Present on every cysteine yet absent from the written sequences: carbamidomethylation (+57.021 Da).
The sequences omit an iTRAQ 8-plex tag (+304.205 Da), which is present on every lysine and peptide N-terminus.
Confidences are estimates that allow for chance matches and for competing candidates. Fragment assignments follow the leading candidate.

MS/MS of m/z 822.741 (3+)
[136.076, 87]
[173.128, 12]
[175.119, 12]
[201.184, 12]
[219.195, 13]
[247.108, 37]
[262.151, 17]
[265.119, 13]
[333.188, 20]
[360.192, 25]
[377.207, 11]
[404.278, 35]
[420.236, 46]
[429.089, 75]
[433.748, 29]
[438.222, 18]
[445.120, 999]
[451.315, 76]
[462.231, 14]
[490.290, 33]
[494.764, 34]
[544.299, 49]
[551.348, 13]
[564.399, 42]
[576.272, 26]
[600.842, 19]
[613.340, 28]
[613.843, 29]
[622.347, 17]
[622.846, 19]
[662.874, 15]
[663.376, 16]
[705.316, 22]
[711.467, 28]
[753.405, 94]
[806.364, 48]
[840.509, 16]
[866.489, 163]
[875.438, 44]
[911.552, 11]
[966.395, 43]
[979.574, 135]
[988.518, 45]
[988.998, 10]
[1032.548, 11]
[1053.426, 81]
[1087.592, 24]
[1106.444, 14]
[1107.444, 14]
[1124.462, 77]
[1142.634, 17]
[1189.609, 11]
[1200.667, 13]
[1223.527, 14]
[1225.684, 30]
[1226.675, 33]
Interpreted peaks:
b5	866.489
b6	979.574
b4	753.405
immonium Y	136.076
y9	1053.426
y10	1124.462
y7	806.364
y8	966.395
b1	404.278
b8-H2O+i	1226.675
b8-H2O	1225.684
y5	576.272
y6	705.316
y3	333.188
y2	262.151
b7	1142.634
y11	1223.527
y10-NH3	1107.444
y4	462.231
y10-H2O	1106.444
b2	551.348
y1	175.119
Assignment: VFSDIIYTVASCTENEASR [high, 99%]
PTMs: only the fixed ones | Chemical formula: C99[13C]7H168N27[15N]O37S | Backbone bonds with an ion: 17 of 18 | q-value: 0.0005 | From protein: THO complex subunit 2 (Thoc2, A0A0G2K8V3) | Precursor neutral mass: 2465.201 Da

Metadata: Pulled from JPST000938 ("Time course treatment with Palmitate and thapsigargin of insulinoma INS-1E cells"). The origin of the sample is Rattus rattus. Recorded for this sample: material: INS-1E insulinoma cells; strain: INS-1E. Digestion was done with trypsin. Acquisition details: instrument LTQ Orbitrap Velos, fragmentation HCD.